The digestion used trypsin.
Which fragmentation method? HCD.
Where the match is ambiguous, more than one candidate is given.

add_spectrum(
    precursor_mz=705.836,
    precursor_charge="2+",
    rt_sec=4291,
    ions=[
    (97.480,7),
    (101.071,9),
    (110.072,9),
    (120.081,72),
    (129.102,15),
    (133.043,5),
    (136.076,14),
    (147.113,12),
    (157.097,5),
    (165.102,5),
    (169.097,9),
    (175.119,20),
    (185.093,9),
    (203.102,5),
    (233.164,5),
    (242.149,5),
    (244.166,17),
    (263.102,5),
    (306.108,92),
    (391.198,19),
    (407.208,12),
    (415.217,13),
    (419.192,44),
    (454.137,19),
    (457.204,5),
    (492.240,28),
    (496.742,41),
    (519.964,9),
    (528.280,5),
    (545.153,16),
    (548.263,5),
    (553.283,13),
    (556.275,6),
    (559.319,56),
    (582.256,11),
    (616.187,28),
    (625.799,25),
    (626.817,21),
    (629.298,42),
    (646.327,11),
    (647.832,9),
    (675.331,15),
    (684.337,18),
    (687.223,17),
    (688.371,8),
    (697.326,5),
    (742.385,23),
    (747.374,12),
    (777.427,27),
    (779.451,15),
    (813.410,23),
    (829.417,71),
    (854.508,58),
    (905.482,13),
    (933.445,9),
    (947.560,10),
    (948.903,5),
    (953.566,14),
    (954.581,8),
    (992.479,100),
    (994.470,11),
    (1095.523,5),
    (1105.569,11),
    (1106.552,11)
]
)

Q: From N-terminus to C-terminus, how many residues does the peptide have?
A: Residues: 11.

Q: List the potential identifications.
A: {"(+43.01)-DFIYSLHSTER": "firm"}

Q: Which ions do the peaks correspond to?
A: 992.479 -> y8 | 306.108 -> b2 | 120.081 -> Imm-F | 829.417 -> y7 | 419.192 -> b3 | 629.298 -> y5 | 496.742 -> y8++ | 492.240 -> y4 | 742.385 -> y6 | 626.817 -> y10++ | 175.119 -> y1 | 391.198 -> a3 | 136.076 -> Imm-Y | 553.283 -> y9++ | 415.217 -> y7++ | 1105.569 -> y9 | 582.256 -> b4 | 110.072 -> Imm-H | 697.326 -> prec-NH3++